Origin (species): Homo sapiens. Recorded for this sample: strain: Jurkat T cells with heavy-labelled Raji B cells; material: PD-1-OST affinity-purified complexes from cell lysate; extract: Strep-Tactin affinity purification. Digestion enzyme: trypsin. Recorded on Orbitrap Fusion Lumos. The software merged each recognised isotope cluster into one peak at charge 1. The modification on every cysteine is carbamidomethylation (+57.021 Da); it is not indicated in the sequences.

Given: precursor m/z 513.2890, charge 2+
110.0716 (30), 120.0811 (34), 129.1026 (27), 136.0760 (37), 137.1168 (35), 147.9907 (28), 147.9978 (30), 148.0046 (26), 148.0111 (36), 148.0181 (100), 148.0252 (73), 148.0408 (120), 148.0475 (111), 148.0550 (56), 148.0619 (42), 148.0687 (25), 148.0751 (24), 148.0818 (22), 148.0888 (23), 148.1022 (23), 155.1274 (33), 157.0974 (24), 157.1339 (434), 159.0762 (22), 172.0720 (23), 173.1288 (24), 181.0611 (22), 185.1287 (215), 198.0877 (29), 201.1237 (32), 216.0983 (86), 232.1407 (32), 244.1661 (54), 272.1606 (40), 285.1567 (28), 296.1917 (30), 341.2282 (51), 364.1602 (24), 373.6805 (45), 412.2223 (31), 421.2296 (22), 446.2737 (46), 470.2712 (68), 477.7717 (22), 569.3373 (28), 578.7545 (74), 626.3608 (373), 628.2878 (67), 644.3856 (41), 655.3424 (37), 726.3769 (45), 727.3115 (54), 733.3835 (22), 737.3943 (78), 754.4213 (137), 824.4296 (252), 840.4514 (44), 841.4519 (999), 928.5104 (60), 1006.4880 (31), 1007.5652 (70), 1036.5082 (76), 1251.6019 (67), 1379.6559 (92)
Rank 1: ALSQGVESVK[+8.0142], near certain, 99%
Formula: C37[13C]6H76N10[15N]2O16 | Calculated monoisotopic mass: 1024.5644 Da | Error: -1.0 ppm | Explained intensity: 63% | Species: Homo sapiens | Measured neutral mass: 1024.563 Da | Order not fixed by the main ion series: S8-V9
Fragment matches:
110.0716 30 unassigned
120.0811 34 unassigned
129.1026 27 int(GV-CO)
136.0760 37 unassigned
137.1168 35 y1-H2O
147.9907 28 unassigned
147.9978 30 unassigned
148.0046 26 unassigned
148.0111 36 unassigned
148.0181 100 unassigned
148.0252 73 unassigned
148.0408 120 unassigned
148.0475 111 unassigned
148.0550 56 unassigned
148.0619 42 unassigned
148.0687 25 unassigned
148.0751 24 unassigned
148.0818 22 unassigned
148.0888 23 unassigned
148.1022 23 unassigned
155.1274 33 y1
157.0974 24 int(GV)
157.1339 434 a2
159.0762 22 unassigned
172.0720 23 unassigned
173.1288 24 int(LS-CO)
181.0611 22 unassigned
185.1287 215 b2
198.0877 29 int(SQ-H2O)
201.1237 32 int(LS)
216.0983 86 int(SQ)
232.1407 32 unassigned
244.1661 54 a3
272.1606 40 b3
285.1567 28 int(QGV)
296.1917 30 unassigned
341.2282 51 y3
364.1602 24 unassigned
373.6805 45 unassigned
412.2223 31 y8-H2O²⁺
421.2296 22 y8²⁺
446.2737 46 unassigned
470.2712 68 y4
477.7717 22 y9²⁺
569.3373 28 y5
578.7545 74 unassigned
626.3608 373 y6
628.2878 67 unassigned
644.3856 41 unassigned
655.3424 37 unassigned
726.3769 45 unassigned
727.3115 54 unassigned
733.3835 22 unassigned
737.3943 78 y7-NH3
754.4213 137 y7
824.4296 252 y8-NH3
840.4514 44 unassigned
841.4519 999 y8
928.5104 60 unassigned
1006.4880 31 unassigned
1007.5652 70 unassigned
1036.5082 76 unassigned
1251.6019 67 unassigned
1379.6559 92 unassigned